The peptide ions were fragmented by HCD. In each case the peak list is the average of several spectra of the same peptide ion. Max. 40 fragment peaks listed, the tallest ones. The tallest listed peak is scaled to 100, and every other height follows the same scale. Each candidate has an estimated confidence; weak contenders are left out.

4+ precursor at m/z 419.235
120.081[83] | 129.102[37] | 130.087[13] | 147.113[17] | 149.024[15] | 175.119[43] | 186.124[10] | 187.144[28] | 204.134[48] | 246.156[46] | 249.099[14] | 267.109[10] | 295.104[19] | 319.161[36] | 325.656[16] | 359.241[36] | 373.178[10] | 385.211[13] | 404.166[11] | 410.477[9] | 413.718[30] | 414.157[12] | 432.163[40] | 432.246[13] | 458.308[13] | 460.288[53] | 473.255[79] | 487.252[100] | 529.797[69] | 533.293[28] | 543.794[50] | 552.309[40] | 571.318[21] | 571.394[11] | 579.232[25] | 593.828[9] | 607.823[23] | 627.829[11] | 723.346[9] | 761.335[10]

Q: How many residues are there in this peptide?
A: 14 amino acid residues.

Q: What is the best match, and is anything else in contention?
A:
- RVNENRGFLQTLAR	secure, 99%

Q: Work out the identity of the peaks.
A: b8++ at 487.252, b2-NH3++ at 120.081, y4+ at 460.288, b9++ at 543.794, y2+ at 246.156, y1+ at 175.119, y3+ at 359.241, b7++ at 413.718, b10++ at 607.823, y5-NH3+ at 571.318, b6++ at 385.211

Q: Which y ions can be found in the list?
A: y1, y2, y3 and y4.